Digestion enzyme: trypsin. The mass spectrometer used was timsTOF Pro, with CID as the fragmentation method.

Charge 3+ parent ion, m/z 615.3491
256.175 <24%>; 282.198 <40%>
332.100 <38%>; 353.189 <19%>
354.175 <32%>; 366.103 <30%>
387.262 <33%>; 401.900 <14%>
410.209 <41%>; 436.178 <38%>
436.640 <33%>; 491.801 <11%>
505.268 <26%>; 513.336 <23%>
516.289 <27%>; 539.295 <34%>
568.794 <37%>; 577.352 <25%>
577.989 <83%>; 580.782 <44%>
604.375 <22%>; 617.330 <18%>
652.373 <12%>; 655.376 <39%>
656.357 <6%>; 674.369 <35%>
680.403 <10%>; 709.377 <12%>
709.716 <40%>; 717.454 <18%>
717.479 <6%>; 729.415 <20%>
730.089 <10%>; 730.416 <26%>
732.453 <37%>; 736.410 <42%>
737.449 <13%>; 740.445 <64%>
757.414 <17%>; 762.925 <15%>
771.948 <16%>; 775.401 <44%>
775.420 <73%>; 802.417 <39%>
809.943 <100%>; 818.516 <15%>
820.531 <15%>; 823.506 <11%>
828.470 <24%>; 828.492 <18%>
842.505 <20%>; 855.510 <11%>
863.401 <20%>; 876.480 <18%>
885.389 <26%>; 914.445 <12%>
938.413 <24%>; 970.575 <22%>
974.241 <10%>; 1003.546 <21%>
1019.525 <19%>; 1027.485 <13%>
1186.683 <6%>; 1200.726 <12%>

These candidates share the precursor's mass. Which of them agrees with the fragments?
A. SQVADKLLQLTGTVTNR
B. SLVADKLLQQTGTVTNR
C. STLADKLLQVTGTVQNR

Answer: C
Per candidate, the matched b and y ions number 1 for A, 0 for B and 10 for C.

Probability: 99%
Fragment ions: 516.289 y4; 617.330 y5; 656.357 y6-H2O; 674.369 y6; 729.415 b7; 736.410 y13²⁺; 762.925 y14-H2O²⁺; 771.948 y14²⁺; 775.401 y7; 828.470 y15²⁺; 842.505 b8; 970.575 b9